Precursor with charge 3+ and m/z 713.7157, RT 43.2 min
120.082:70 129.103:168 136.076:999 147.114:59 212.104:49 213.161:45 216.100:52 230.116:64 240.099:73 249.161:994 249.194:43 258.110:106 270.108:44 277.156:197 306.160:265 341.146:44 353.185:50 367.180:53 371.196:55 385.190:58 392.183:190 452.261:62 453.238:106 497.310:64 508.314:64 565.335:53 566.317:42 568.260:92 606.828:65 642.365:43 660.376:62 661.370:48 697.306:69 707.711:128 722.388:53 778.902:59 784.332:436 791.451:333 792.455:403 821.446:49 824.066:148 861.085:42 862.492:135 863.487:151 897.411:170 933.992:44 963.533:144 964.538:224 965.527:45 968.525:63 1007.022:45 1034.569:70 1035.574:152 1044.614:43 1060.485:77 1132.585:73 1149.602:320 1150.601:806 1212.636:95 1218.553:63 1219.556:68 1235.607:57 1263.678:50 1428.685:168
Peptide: QEIVIKPLGTYLSEFDMR
Match confidence: 99%
Calculated mass: 2138.1082 Da
Precursor mass error: +8.0 ppm
Share of listed intensity explained: 36%
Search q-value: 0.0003
Precursor neutral mass: 2138.125 Da
Order not shown by the fragments: Q1-E2, V4-I5, P7-L8, G9-T10, F15-D16, M17-R18
Fragment matches: 136.076 (imm(Y)); 784.332 (y6); 306.160 (y2); 897.411 (y7); 1428.685 (y12); 707.711 (precursor-18^3); 453.238 (b4-17); 258.110 (b2); 568.260 (y4); 1060.485 (y8); 240.099 (b2-18); 120.082 (imm(F)); 697.306 (y5); 1219.556 (y10 13C); 230.116 (a2); 1218.553 (y10); 452.261 (b4-18); 778.902 (y13^2); 371.196 (b3); 565.335 (b5-18); 353.185 (b3-18); 566.317 (b5-17)
Apparently also in the isolation window: YIDATAPWTLFK (2+), giving 147.114 (y1); 277.156 (b2); 392.183 (b3); 508.314 (y4); 791.451 (y6); 862.492 (y7); 963.533 (y8); 1034.569 (y9); 1149.602 (y10)

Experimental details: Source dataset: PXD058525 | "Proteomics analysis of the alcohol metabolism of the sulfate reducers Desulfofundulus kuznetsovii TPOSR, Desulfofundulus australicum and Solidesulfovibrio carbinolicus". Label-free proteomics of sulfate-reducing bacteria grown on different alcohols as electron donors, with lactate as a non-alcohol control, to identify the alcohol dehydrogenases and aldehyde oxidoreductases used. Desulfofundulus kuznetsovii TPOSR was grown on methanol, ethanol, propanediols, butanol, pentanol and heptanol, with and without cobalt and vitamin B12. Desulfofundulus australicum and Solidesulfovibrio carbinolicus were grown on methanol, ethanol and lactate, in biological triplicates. Sample details: material: cells; genotype: wild type; treatment: electron donor: methanol; dose: 20 mM; medium: sulfate basal medium with cobalt and vitamin B12; time: mid-exponential phase. Peptides were generated by digestion with trypsin. Acquired on Orbitrap Exploris 480 with HCD.